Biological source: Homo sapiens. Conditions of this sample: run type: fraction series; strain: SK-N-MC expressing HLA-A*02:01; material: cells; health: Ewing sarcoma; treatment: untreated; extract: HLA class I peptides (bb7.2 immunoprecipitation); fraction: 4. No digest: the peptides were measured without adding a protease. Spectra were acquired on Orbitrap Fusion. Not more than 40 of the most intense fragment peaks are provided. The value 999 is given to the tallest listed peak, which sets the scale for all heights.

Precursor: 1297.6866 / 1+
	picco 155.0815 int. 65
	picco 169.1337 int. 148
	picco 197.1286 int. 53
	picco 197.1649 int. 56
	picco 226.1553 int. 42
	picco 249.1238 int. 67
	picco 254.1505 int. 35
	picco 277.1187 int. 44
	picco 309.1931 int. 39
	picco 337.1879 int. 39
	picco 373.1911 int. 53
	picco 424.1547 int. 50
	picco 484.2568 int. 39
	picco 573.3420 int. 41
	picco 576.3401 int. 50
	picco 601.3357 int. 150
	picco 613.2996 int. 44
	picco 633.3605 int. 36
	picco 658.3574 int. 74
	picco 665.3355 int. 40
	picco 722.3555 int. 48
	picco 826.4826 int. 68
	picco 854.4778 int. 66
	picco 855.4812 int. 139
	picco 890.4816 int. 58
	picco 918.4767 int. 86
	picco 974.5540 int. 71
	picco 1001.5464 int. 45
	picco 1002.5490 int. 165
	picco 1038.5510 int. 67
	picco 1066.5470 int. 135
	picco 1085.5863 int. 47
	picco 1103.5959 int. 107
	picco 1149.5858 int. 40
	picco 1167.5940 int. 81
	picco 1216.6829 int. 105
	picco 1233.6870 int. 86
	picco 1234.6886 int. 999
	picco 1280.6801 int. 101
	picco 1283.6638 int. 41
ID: KIFEM(ox)GPVFTL
Reliability: 0.90
Lower-ranked matches: none
Calculated monoisotopic mass: 1296.6788 Da
Precursor error: +0.4 ppm
Explained intensity: 20%
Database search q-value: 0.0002
From protein: Cytochrome c oxidase subunit 2 (MT-CO2, P00403)
Observed mass: 1296.679 Da
Peak labels:
	picco 155.0815 int. 65 ?
	picco 169.1337 int. 148 ?
	picco 197.1286 int. 53 ?
	picco 197.1649 int. 56 ?
	picco 226.1553 int. 42 ?
	picco 249.1238 int. 67 ?
	picco 254.1505 int. 35 ?
	picco 277.1187 int. 44 ?
	picco 309.1931 int. 39 ?
	picco 337.1879 int. 39 ?
	picco 373.1911 int. 53 ?
	picco 424.1547 int. 50 ?
	picco 484.2568 int. 39 ?
	picco 573.3420 int. 41 ?
	picco 576.3401 int. 50 y5
	picco 601.3357 int. 150 b5-CH4SO
	picco 613.2996 int. 44 ?
	picco 633.3605 int. 36 y6
	picco 658.3574 int. 74 b6-CH4SO
	picco 665.3355 int. 40 b5
	picco 722.3555 int. 48 b6
	picco 826.4826 int. 68 ?
	picco 854.4778 int. 66 b8-CH4SO
	picco 855.4812 int. 139 ?
	picco 890.4816 int. 58 a8
	picco 918.4767 int. 86 b8
	picco 974.5540 int. 71 ?
	picco 1001.5464 int. 45 b9-CH4SO
	picco 1002.5490 int. 165 ?
	picco 1038.5510 int. 67 ?
	picco 1066.5470 int. 135 ?
	picco 1085.5863 int. 47 ?
	picco 1103.5959 int. 107 ?
	picco 1149.5858 int. 40 ?
	picco 1167.5940 int. 81 ?
	picco 1216.6829 int. 105 ?
	picco 1233.6870 int. 86 prec-CH4SO
	picco 1234.6886 int. 999 ?
	picco 1280.6801 int. 101 ?
	picco 1283.6638 int. 41 ?